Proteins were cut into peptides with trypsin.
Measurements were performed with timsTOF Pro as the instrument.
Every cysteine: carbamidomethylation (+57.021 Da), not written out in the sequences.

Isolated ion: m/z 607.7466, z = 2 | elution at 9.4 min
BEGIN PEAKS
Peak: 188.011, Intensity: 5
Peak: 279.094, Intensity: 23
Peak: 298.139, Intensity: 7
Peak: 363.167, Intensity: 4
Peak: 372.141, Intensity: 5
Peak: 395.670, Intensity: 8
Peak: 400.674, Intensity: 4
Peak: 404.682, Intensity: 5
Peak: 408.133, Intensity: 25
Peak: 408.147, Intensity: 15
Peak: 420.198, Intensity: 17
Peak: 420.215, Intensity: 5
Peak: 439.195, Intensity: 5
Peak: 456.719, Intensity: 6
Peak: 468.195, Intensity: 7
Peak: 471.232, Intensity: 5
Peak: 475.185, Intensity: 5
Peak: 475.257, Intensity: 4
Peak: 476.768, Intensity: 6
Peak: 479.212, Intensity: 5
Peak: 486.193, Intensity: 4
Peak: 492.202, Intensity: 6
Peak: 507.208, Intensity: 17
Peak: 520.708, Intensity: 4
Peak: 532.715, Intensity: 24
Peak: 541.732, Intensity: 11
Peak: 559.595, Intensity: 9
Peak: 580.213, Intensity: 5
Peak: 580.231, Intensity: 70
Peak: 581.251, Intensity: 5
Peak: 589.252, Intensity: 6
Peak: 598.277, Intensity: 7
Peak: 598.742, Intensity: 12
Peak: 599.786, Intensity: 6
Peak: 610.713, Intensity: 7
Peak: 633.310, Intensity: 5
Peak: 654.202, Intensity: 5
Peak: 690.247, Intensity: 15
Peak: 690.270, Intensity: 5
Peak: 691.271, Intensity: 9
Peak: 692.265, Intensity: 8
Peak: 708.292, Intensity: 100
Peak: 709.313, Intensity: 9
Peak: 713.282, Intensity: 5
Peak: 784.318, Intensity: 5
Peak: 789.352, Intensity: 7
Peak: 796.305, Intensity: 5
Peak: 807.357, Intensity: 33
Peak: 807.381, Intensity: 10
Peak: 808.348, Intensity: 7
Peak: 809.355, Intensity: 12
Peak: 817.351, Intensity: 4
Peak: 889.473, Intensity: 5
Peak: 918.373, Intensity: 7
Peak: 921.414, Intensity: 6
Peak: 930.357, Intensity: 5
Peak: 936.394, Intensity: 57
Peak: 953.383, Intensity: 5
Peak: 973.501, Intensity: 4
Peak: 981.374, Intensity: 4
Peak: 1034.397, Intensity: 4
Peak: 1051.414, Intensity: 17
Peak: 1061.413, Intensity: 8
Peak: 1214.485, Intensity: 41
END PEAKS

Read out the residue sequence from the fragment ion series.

The precursor at m/z 607.7466, charge 2+, has a neutral mass of 1213.479 Da.

The y-ion series, read from the C-terminus, with a start of 19.018 (water plus a proton):
y? 420.198: +401.180 = residues not identified by this step
y? 580.231: +160.033 = C(+57.02)
y? 708.292: +128.061 = Q
y? 807.357: +99.065 = V
y? 936.394: +129.037 = E
y? 1051.414: +115.020 = D
MH+ minus the last y ion: 163.07 = Y

From a start of one proton (1.007), the b ions read from the N-terminal end:
b2 279.094: +278.087 = possibly D + Y, or M + M(+15.99)
b3 408.147: +129.053 = E
b4 507.208: +99.061 = V

Partial sequence: YDEVQC(401.180 Da).

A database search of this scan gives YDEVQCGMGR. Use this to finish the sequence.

GMGR accounts for the 401.180 gap (calc. 401.185).
Calculated mass 1213.486 Da; observed 1213.479 Da.

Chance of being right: 0.99
Matched peaks: 279.094 -> b2, 395.670 -> y7-NH3++, 408.147 -> b3, 420.198 -> y4, 479.212 -> a4, 507.208 -> b4, 580.231 -> y5, 598.742 -> precursor-H2O++, 691.271 -> y6-NH3, 708.292 -> y6, 807.357 -> y7, 936.394 -> y8, 1034.397 -> y9-NH3, 1051.414 -> y9, 1214.485 -> precursor